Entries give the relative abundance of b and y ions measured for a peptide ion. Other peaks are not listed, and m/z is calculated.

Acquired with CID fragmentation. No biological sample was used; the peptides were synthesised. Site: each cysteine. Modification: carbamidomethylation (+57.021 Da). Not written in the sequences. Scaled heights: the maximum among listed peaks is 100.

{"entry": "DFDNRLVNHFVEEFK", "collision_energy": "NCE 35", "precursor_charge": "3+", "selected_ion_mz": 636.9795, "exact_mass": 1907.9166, "m_z": [808.379, 798.403, 294.181, 556.268, 743.857, 823.918, 651.335, 881.913, 974.469, 679.336, 860.426, 761.358, 552.266, 766.404, 468.235, 525.256, 574.790, 276.637, 935.462, 423.224, 629.802, 709.383, 1049.505, 1111.528, 263.103, 381.182, 648.274, 378.130, 487.738, 492.173, 631.332], "height": [100, 26, 25, 25, 23, 19, 18, 14, 14, 12, 12, 11, 10, 10, 9, 7, 6, 4, 4, 3, 3, 3, 3, 3, 2, 2, 2, 1, 1, 1, 1], "ion": ["b13++", "y6", "y2", "b9++", "b12++", "y13++", "y5", "b14++", "b8", "b11++", "b7", "b6", "y4", "y12++", "y7++", "y8++", "y9++", "y4++", "y7", "y3", "b10++", "y11++", "y8", "b9", "b2", "b6++", "b5", "b3", "b8++", "b4", "y10++"]}

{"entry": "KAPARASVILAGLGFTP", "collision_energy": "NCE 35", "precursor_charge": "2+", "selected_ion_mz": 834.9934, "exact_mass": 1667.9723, "m_z": [777.462, 726.938, 1078.673, 894.552, 1007.636, 624.893, 781.468, 653.404, 1248.779, 735.427, 662.351, 775.435, 1135.695, 568.351, 591.314, 1305.800, 1452.869, 1469.848, 595.367, 682.399, 770.946, 888.519], "height": [100, 20, 12, 10, 10, 8, 7, 6, 6, 4, 3, 3, 3, 2, 2, 2, 2, 2, 1, 1, 1, 1], "ion": ["b16++", "b15++", "b11", "b9", "b10", "b13++", "b8", "b14++", "b13", "y15++", "y7", "y8", "b12", "b12++", "y6", "b14", "b15", "y15", "b6", "b7", "y16++", "y9"]}

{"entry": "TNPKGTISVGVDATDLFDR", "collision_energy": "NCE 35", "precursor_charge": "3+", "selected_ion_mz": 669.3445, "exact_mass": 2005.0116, "m_z": [952.437, 766.373, 585.312, 550.298, 837.410, 437.214, 527.798, 898.499, 952.989, 620.830, 785.410, 647.817, 728.868, 955.521, 712.399, 858.944, 441.246, 478.264, 554.767, 916.457, 1108.527, 290.146, 799.431, 599.315, 604.301, 526.256, 476.722, 449.753, 1054.589, 1051.505, 783.394, 498.267, 895.968, 383.690, 665.325, 847.441, 356.703, 419.209, 704.359, 754.883, 400.219, 1169.616, 221.126, 300.161, 313.151], "height": [100, 98, 60, 55, 54, 53, 49, 45, 43, 39, 37, 32, 29, 28, 26, 23, 21, 20, 20, 19, 17, 16, 16, 15, 15, 14, 11, 9, 9, 8, 7, 6, 6, 5, 5, 5, 4, 4, 4, 4, 3, 3, 2, 2, 1], "ion": ["y8", "y6", "b12++", "y4", "y7", "y3", "b11++", "b9", "y18++", "b13++", "b16++", "y12++", "b15++", "b10", "b7", "b17++", "b4", "b10++", "y10++", "b18++", "y10", "y2", "b8", "b6", "y11++", "y9++", "y8++", "b9++", "b11", "y9", "y15++", "b5", "y17++", "y6++", "y5", "y16++", "b7++", "y7++", "y13++", "y14++", "b8++", "b12", "b4++", "b6++", "b3"]}

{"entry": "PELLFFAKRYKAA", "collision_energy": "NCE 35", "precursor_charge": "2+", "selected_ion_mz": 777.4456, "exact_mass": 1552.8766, "m_z": [732.922, 697.403, 664.398, 1101.620, 954.552, 747.408, 1102.641, 340.187, 608.352, 736.446, 807.484, 633.356, 728.919, 1214.704, 453.271, 600.339, 946.540, 1265.704, 452.250, 607.856, 818.445, 227.103, 551.314, 551.824, 1327.788], "height": [100, 83, 28, 21, 20, 16, 16, 13, 13, 13, 12, 7, 7, 7, 6, 6, 4, 4, 3, 3, 3, 2, 2, 2, 2], "ion": ["b12++", "b11++", "y11++", "y9", "y8", "b6", "b9", "b3", "y5", "y6", "y7", "b10++", "y12++", "y10", "b4", "b5", "b8", "b10", "y4", "y10++", "b7", "b2", "y9++", "b9++", "y11"]}

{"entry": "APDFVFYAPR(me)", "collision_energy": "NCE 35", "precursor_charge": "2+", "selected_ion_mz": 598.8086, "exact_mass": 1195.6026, "m_z": [667.356, 520.288, 766.425, 530.261, 563.290, 357.224, 431.193, 677.329, 286.187, 913.493, 840.393, 1028.520, 911.430, 284.124, 189.135, 457.250, 514.764, 1008.483, 383.716], "height": [100, 42, 40, 38, 23, 19, 17, 16, 14, 14, 12, 12, 10, 9, 3, 2, 2, 2, 1], "ion": ["y5", "y4", "y6", "b5", "y9++", "y3", "b4", "b6", "y2", "y7", "b7", "y8", "b8", "b3", "y1", "y7++", "y8++", "b9", "y6++"]}

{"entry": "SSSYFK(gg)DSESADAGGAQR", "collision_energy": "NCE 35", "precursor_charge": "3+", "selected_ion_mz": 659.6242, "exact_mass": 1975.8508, "m_z": [488.258, 674.322, 745.359, 901.901, 709.789, 776.853, 559.295, 431.236, 773.818, 703.319, 858.385, 832.391, 573.241, 814.373, 572.235, 407.690, 616.757, 802.329, 374.215, 582.250, 416.699, 929.400, 1145.475, 303.178, 837.848, 425.167, 524.736, 481.220, 652.276, 1016.432, 1232.507, 337.664, 373.183], "height": [100, 54, 51, 48, 40, 37, 32, 30, 20, 15, 15, 13, 12, 11, 10, 9, 8, 7, 6, 6, 5, 5, 5, 4, 4, 3, 3, 2, 2, 2, 2, 1, 1], "ion": ["y5", "y7", "y8", "y16++", "b12++", "y14++", "y6", "y4", "b14++", "y13++", "y15++", "y9", "b9++", "b6", "b5", "b6++", "b10++", "b15++", "y3", "y12++", "y9++", "b7", "b9", "y2", "b16++", "b4", "y11++", "y10++", "b11++", "b8", "b10", "y7++", "y8++"]}

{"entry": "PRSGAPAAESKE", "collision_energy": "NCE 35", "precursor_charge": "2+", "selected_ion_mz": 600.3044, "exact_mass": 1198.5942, "m_z": [837.421, 526.778, 924.453, 708.379, 469.252, 363.187, 637.342, 462.730, 731.357, 563.267, 276.155, 419.214, 492.230, 551.778, 473.727, 566.305, 946.448, 1052.548], "height": [100, 83, 49, 34, 29, 22, 17, 12, 12, 10, 7, 7, 7, 7, 5, 5, 5, 2], "ion": ["b9", "b11++", "b10", "b8", "b5", "y3", "b7", "b10++", "y7", "y5", "y2", "b9++", "y4", "y11++", "y10++", "b6", "y10", "b11"]}

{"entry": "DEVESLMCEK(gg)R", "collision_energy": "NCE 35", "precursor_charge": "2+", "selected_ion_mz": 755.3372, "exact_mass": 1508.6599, "m_z": [837.371, 706.330, 1037.487, 633.302, 1166.529, 950.455, 546.299, 417.257, 673.304, 245.077, 697.824, 344.145, 583.768, 1335.556, 804.344, 473.188, 560.220, 519.247, 964.375, 1093.418, 419.189, 475.731, 668.281, 1265.598], "height": [100, 79, 65, 44, 29, 28, 25, 23, 17, 16, 15, 14, 14, 12, 10, 9, 8, 7, 7, 5, 4, 3, 3, 3], "ion": ["y5", "y4", "y7", "y9++", "y8", "y6", "y3", "y2", "b6", "b2", "y10++", "b3", "y8++", "b10", "b7", "b4", "b5", "y7++", "b8", "b9", "y5++", "y6++", "b10++", "y9"]}

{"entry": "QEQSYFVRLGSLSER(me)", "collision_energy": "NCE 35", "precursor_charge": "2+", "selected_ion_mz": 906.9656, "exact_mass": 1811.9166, "m_z": [778.415, 1624.797, 775.431, 662.347, 842.936, 882.399, 1038.500, 670.870, 714.386, 605.325, 1151.584, 1408.722, 1495.754, 748.381, 1208.606, 1295.638, 405.209, 515.804, 518.293, 589.338, 636.262, 812.902, 1177.669, 466.270, 931.532, 1030.600, 473.199], "height": [100, 33, 24, 20, 16, 11, 8, 7, 7, 5, 5, 5, 5, 4, 4, 4, 3, 3, 3, 3, 3, 3, 3, 2, 2, 2, 1], "ion": ["y13++", "b14", "y7", "y6", "y14++", "b7", "b8", "y11++", "y12++", "y5", "b9", "b12", "b13", "b13++", "b10", "b11", "y3", "y9++", "y4", "y10++", "b5", "b14++", "y10", "y8++", "y8", "y9", "b4"]}

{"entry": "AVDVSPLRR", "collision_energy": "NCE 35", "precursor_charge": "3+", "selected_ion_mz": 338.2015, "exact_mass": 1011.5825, "m_z": [421.746, 171.113, 364.232, 314.698, 471.280], "height": [100, 9, 5, 2, 2], "ion": ["y7++", "b2", "y6++", "y5++", "y8++"]}

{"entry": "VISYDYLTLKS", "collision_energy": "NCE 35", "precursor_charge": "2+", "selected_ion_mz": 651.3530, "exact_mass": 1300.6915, "m_z": [1089.546, 598.832, 1068.561, 213.160, 839.451, 448.277, 741.345, 578.282, 724.424, 1002.514, 955.477, 300.192, 561.361, 854.429, 545.277, 347.229, 234.145, 601.819, 463.255, 1202.630, 501.761], "height": [100, 54, 33, 16, 13, 12, 11, 10, 10, 10, 7, 6, 6, 6, 5, 4, 3, 3, 2, 2, 1], "ion": ["y9", "b10++", "b9", "b2", "y7", "y4", "b6", "b5", "y6", "y8", "b8", "b3", "y5", "b7", "y9++", "y3", "y2", "y10++", "b4", "y10", "y8++"]}

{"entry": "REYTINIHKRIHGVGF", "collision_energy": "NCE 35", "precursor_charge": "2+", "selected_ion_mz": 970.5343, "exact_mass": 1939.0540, "m_z": [887.995, 1050.596, 781.439, 785.442, 1155.627, 1027.532, 890.473, 859.484, 913.537, 1654.918, 516.257, 1163.680, 777.389, 656.368, 809.950, 892.484, 1277.723, 629.341, 827.962, 1390.807, 1783.960, 712.910, 663.346, 1311.728, 695.907, 1491.854, 286.151, 550.262, 746.431, 1424.812, 379.198, 578.317, 639.365, 449.214, 525.801], "height": [100, 41, 35, 34, 34, 32, 26, 25, 25, 24, 22, 22, 21, 18, 18, 18, 18, 15, 13, 13, 12, 10, 9, 9, 6, 6, 4, 4, 4, 4, 3, 3, 3, 1, 1], "ion": ["b15++", "y9", "b12++", "y7", "b9", "b8", "b7", "b14++", "y8", "y14", "y5", "y10", "b6", "b10++", "b13++", "y15++", "y11", "y6", "y14++", "y12", "y15", "b11++", "b5", "b10", "y12++", "y13", "b2", "b4", "y13++", "b11", "y4", "b9++", "y11++", "b3", "y9++"]}

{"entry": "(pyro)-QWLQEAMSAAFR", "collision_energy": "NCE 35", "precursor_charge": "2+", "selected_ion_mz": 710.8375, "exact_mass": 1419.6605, "m_z": [682.334, 393.224, 668.304, 551.294, 1010.472, 739.341, 464.262, 870.381, 655.322, 441.711, 1099.488, 957.413, 411.203, 753.371, 322.187, 882.414, 1028.451, 562.282, 539.261, 1246.556, 505.740, 298.119, 341.671, 377.189], "height": [100, 76, 75, 55, 53, 32, 31, 30, 27, 24, 24, 23, 18, 18, 16, 14, 14, 13, 12, 8, 5, 4, 3, 2], "ion": ["y6", "y3", "b5", "y5", "y9", "b6", "y4", "b7", "y11++", "y8++", "b10", "b8", "b3", "y7", "y2", "y8", "b9", "y10++", "b4", "b11", "y9++", "b2", "y6++", "y7++"]}

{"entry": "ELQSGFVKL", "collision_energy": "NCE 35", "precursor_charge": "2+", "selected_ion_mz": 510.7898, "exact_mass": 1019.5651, "m_z": [260.197, 650.387, 445.243, 359.265, 761.383, 778.446, 563.355, 889.478, 389.727, 446.269, 243.134, 371.193, 282.181, 458.225, 662.314, 325.697, 891.530], "height": [100, 76, 61, 43, 42, 28, 26, 24, 20, 18, 16, 11, 9, 5, 5, 3, 3], "ion": ["y2", "y6", "b8++", "y3", "b7", "y7", "y5", "b8", "y7++", "y8++", "b2", "b3", "y5++", "b4", "b6", "y6++", "y8"]}